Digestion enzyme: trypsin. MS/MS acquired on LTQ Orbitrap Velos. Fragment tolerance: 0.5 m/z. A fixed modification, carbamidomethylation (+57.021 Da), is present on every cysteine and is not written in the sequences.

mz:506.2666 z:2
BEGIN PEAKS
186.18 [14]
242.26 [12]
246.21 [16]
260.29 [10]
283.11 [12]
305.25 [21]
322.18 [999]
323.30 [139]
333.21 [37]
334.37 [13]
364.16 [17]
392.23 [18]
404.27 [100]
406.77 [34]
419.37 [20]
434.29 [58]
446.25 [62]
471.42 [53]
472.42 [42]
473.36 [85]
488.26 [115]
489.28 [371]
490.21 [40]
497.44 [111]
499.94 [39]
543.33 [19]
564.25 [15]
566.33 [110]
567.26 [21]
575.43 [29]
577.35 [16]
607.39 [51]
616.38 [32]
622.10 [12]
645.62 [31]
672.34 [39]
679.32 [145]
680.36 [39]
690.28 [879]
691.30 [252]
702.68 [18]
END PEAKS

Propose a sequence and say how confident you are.
FGKIEDFR (very high)

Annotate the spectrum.
322.18 (y2); 333.21 (b3); 404.27 (y6 2+); 446.25 (b4); 497.44 (precursor-H2O 2+); 566.33 (y4); 567.26 (y4 isotope); 575.43 (b5); 672.34 (b6-H2O); 679.32 (y5); 680.36 (y5 isotope); 690.28 (b6); 691.30 (b6 isotope)

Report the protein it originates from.
Flowering time control protein FPA (FPA, Q8LPQ9), residues 118 to 125 (other genes whose proteins hold it: 4).

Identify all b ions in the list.
b3, b4, b5 and b6.

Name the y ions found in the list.
y2, y4, y5 and y6.

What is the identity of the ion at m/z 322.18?
That peak, m/z 322.18, is y2: the last 2 residues (FR), charge 1+.